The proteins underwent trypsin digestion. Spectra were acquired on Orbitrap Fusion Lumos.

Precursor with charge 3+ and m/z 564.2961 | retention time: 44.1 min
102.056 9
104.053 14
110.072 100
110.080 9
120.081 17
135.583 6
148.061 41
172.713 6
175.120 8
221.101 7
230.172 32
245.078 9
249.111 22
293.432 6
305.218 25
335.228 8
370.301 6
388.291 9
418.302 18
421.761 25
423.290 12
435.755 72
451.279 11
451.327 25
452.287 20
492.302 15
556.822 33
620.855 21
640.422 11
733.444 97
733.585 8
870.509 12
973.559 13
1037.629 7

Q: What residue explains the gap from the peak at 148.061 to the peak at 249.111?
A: Between the peaks lies a gap of 101.050, matching threonine (T), for which the residue mass is 101.048.

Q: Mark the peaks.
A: 148.061 = y1, 249.111 = y2, 418.302 = b1, 733.444 = b4, 870.509 = b5, 435.755 = b5++, 492.302 = b6++, 556.822 = b7++, 620.855 = b8++, 102.056 = immonium E, 104.053 = immonium M, 110.072 = immonium H, 305.218 = whole tag

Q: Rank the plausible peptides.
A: [TMTpro]-LLSDHIEQMATE - very strong